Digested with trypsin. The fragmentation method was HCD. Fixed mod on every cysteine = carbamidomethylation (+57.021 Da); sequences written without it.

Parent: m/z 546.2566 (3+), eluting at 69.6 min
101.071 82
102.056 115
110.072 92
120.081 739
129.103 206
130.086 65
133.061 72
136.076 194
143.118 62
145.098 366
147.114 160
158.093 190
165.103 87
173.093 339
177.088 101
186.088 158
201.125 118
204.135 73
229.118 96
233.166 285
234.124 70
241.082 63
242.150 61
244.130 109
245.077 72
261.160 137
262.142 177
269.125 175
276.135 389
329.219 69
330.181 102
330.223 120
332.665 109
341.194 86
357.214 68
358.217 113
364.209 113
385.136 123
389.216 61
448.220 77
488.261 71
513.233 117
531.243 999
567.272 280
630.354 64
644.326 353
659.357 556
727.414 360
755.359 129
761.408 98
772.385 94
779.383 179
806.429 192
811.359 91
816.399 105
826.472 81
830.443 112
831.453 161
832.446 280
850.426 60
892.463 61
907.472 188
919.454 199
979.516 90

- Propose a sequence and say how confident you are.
  IDEEEEIYQFHGK, probability 99%

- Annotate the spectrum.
  147.114 = y1, 204.135 = y2, 341.194 = y3, 488.261 = y4, 779.383 = y6, 892.463 = y7, 229.118 = b2, 129.103 = y1-H2O, 130.086 = y1-NH3, 567.272 = y9-NH3^2+, 201.125 = a2, 101.071 = Q immonium, 102.056 = E immonium, 110.072 = H immonium, 120.081 = F immonium, 136.076 = Y immonium
Probable co-eluting peptide: TAFQIPGDDK, charge 2, m/z 546.27; its peaks: 173.093 = b2, 262.142 = y2, 448.220 = b4, 531.243 = y5, 644.326 = y6, 772.385 = y7, 919.454 = y8